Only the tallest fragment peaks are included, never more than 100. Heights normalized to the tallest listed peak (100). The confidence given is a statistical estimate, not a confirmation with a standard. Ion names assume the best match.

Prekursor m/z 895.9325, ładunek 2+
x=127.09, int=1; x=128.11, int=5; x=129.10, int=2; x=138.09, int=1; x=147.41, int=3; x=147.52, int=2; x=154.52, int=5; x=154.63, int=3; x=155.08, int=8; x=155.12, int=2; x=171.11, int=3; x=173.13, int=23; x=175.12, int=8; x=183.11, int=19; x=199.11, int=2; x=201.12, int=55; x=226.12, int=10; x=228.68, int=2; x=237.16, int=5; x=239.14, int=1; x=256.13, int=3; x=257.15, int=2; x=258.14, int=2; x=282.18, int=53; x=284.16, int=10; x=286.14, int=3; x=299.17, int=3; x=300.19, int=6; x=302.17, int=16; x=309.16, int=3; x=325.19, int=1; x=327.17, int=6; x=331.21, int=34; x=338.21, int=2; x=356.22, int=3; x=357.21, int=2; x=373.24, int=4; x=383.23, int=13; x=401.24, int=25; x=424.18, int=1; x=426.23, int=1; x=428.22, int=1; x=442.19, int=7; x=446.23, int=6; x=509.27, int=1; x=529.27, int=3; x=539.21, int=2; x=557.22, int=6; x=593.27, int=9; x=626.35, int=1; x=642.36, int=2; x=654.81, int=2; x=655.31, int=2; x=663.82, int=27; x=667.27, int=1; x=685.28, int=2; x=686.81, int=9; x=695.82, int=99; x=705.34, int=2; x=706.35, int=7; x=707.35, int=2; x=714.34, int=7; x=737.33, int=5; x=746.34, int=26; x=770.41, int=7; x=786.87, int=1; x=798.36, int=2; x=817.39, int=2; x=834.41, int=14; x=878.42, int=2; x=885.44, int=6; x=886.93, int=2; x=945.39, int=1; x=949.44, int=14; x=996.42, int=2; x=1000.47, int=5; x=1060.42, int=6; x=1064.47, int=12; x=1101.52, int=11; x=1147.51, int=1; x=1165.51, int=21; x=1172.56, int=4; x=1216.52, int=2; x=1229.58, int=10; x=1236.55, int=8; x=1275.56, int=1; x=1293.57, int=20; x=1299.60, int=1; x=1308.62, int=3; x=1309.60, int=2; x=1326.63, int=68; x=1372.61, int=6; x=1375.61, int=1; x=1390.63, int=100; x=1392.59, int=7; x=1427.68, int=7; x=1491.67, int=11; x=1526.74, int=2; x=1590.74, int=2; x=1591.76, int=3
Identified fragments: 175.12 y1+ +R | 331.21 y3+ +GV | 446.23 y4+ +D | 593.27 y5+ +M(ox) | 706.35 y6+ +I | 834.41 y7+ +Q | 949.44 y8+ +D | 1064.47 y9+ +D | 1165.51 y10+ +T | 1236.55 y11+ +A | 1293.57 y12+ +G | 1390.63 y13+ +P | 695.82 y13++ | 1491.67 y14+ +T | 746.34 y14++ | 1590.74 y15+ +V | 201.12 b2+ +VT | 300.19 b3+ +V | 401.24 b4+ +T | 626.35 b7+ +PGA | 529.27 y5-CH4SO+ | 642.36 y6-CH4SO+ | 770.41 y7-CH4SO+ | 817.39 y7-NH3+ | 885.44 y8-CH4SO+ | 1000.47 y9-CH4SO+ | 1101.52 y10-CH4SO+ | 1147.51 y10-H2O+ | 1172.56 y11-CH4SO+ | 1229.58 y12-CH4SO+ | 1275.56 y12-H2O+ | 1326.63 y13-CH4SO+ | 1372.61 y13-H2O+ | 663.82 y13-CH4SO++ | 686.81 y13-H2O++ | 1427.68 y14-CH4SO+ | 714.34 y14-CH4SO++ | 737.33 y14-H2O++ | 1526.74 y15-CH4SO+ | 786.87 y15-H2O++ | 183.11 b2-H2O+ | 282.18 b3-H2O+ | 383.23 b4-H2O+ | 173.13 a2+ | 373.24 a4+ | 886.93 precursor-H2O++ | 127.09 int. PG-CO | 155.08 int. PG | 171.11 int. TP-CO | 199.11 int. TP | 226.12 int. PGA | 256.13 int. TPG | 284.16 int. TVT-H2O | 302.17 int. TVT | 327.17 int. TPGA | 442.19 int. PGATD | 557.22 int. PGATDD
Interpretation: VTVTPGATDDQIM(ox)DGVR
Estimated probability: 99%
Mods: oxidation on M13 | Elemental formula: C73H123N21O29S | Error: -0.7 ppm | Explained intensity: 89% | Backbone bonds with an ion: 14 of 16 | Measured neutral mass: 1789.850 Da

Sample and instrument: Digested with trypsin. Instrument and fragmentation method: Q Exactive HF, HCD.